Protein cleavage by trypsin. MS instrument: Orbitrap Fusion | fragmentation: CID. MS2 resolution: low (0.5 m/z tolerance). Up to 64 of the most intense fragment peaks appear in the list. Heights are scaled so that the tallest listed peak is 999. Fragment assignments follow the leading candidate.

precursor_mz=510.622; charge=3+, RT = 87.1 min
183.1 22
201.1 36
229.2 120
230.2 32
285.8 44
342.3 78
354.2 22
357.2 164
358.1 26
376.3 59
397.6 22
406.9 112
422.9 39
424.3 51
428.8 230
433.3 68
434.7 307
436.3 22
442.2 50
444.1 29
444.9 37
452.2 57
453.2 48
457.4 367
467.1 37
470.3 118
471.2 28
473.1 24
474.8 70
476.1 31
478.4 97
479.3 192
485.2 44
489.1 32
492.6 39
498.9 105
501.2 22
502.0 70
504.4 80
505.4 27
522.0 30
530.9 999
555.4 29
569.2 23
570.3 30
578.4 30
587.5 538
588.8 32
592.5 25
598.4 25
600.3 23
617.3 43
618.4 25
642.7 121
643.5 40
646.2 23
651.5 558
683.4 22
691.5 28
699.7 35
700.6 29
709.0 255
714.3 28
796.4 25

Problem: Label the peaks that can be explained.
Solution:
y(1)	376.3
y(2)	433.3
y(3)	570.3
y(4)	683.4
y(5)^2	406.9
y(6)^2	457.4
y(7)^2	530.9
y(8)^2	587.5
y(9)^2	651.5
y(9)^3	434.7
y(10)^2	709.0
b(2)	229.2
b(3)	357.2
b(4)	470.3
b(5)	617.3
b(4)-H2O	452.2
a(2)	201.1
b(3)+i	358.1
b(4)+i	471.2

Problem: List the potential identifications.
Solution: {"LDQLFTELHGK(tmt)": "99%"}

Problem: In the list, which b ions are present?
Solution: b2, b3, b4 and b5.

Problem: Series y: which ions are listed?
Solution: y1, y2, y3, y4, y5, y6, y7, y8, y9 and y10.

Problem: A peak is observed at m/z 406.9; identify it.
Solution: Peak at m/z 406.9, assigned y(5)^2: the last 5 residues (ELHGK), charge 2+.

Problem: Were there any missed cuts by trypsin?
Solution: Missed sites: 0.